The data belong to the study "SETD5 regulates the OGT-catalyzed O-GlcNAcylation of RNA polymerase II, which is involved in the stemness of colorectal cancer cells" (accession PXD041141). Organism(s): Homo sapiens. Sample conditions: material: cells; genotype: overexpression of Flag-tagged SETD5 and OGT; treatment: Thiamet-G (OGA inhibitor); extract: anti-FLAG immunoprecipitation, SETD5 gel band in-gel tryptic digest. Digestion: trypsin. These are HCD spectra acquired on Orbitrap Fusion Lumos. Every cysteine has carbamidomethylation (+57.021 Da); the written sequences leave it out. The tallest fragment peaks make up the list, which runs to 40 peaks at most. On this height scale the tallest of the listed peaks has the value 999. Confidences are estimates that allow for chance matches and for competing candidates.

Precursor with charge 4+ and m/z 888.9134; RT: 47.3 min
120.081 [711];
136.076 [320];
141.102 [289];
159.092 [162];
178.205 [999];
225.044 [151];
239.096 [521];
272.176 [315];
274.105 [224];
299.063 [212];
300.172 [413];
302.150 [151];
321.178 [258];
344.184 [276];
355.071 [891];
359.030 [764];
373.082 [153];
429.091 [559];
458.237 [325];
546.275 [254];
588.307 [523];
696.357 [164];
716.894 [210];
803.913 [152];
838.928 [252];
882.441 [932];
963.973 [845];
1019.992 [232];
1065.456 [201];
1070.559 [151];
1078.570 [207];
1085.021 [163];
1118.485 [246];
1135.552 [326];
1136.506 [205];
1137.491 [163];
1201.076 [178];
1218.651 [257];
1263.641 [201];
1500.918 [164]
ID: LWTDQYEEAFTNQYSADVQNALEQHLHSSK, probable, 90%
Chemical formula: C156H226N42O54; Precursor error: +0.4 ppm; Explained intensity: 47%; Bond coverage: 13 of 29; Source protein: Histone-lysine N-methyltransferase SETD5 (SETD5, Q9C0A6); Taxon: Homo sapiens; Observed mass: 3551.624 Da
Assigned peaks:
* 120.081 = immonium F
* 136.076 = immonium Y
* 159.092 = immonium W
* 272.176 = a2
* 274.105 = SAD internal
* 300.172 = b2
* 321.178 = y3
* 458.237 = y4
* 696.357 = y12(2+)
* 838.928 = y15(2+)
* 882.441 = y16(2+)
* 963.973 = y17(2+)
* 1065.456 = b8
* 1078.570 = y9
* 1085.021 = y19(2+)
* 1118.485 = b9-H2O
* 1135.552 = y20(2+)
* 1136.506 = b9
* 1263.641 = y11